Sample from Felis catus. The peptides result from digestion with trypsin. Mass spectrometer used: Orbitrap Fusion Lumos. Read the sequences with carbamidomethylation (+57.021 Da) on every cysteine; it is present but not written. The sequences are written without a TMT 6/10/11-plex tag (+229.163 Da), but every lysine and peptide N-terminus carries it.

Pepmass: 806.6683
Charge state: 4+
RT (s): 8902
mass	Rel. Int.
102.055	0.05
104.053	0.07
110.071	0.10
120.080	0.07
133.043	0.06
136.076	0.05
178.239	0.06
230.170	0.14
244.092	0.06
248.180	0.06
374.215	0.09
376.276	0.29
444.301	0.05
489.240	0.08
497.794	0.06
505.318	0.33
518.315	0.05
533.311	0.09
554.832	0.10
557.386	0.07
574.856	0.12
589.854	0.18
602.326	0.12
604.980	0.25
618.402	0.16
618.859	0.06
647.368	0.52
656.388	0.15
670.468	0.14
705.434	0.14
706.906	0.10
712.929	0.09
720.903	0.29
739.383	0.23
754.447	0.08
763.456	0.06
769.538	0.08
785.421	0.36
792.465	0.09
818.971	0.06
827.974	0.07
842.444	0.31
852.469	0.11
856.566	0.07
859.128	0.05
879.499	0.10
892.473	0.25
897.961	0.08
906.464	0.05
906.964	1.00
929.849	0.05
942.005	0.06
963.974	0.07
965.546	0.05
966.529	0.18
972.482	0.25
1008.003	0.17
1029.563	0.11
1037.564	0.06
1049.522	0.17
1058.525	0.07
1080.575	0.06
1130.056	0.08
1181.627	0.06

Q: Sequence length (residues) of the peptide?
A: Residues: 26.

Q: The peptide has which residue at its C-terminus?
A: R, arginine.

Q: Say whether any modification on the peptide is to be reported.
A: No, nothing to report.

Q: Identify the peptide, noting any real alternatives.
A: TLLIVSHDQGFLDDVCTDIIHLDAQR
Probability: 0.99

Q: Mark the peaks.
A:
110.07	Imm-H
120.08	Imm-F
133.04	Imm-C(cam)
230.17	tag ion
374.22	y3
444.30	b2
489.24	y4
554.83	b8++
557.39	b3
602.33	y5
618.86	b9++
647.37	b10++
670.47	b4
720.90	b11++
739.38	y6
769.54	b5
852.47	y7
856.57	b6
892.47	b14++
942.01	b15++
965.55	y8
1080.58	y9
1130.06	b18++
1181.63	y10

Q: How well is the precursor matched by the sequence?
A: m/z (calc) = 806.6709; error = -3.3 ppm.